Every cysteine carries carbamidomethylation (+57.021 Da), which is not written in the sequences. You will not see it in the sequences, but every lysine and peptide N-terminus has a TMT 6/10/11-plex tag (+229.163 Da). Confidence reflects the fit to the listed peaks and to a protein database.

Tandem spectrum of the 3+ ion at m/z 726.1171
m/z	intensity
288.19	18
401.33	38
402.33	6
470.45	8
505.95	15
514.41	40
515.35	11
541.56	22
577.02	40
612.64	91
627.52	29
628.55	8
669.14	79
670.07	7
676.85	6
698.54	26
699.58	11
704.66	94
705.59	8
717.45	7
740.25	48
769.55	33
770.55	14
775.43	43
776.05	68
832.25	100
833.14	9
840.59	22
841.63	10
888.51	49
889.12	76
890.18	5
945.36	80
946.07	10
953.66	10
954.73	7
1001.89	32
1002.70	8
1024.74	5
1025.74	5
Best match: AGPAALSAAAAAALAAALLLLR
Estimated confidence: 90%
Alternatives: nothing close
Mods: only the fixed ones; Elemental formula: C96[13C]4H175N26[15N]O26; Calculated mass: 2175.3306 Da; Mass error: -0.5 ppm; Bond coverage: 13 of 21; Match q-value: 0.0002; Precursor neutral mass: 2175.329 Da
What each peak is: 288.19 is y2 | 401.33 is y3 | 402.33 is y3 isotope | 470.45 is b9 2+ | 505.95 is b10 2+ | 514.41 is y4 | 515.35 is y4 isotope | 541.56 is b11 2+ | 577.02 is b12 2+ | 612.64 is b13 2+ | 627.52 is y5 | 628.55 is y5 isotope | 669.14 is b14 2+ | 698.54 is y6 | 699.58 is y6 isotope | 704.66 is b15 2+ | 740.25 is b16 2+ | 769.55 is y7 | 770.55 is y7 isotope | 775.43 is b17 2+ | 832.25 is b18 2+ | 840.59 is y8 | 841.63 is y8 isotope | 888.51 is b19 2+ | 945.36 is b20 2+ | 953.66 is y9 | 954.73 is y9 isotope | 1001.89 is b21 2+ | 1024.74 is y10

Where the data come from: Derived from Homo sapiens. Digestion enzyme: trypsin. MS/MS on Orbitrap Fusion Lumos, fragmentation by CID. MS2 resolution: low (0.5 m/z tolerance).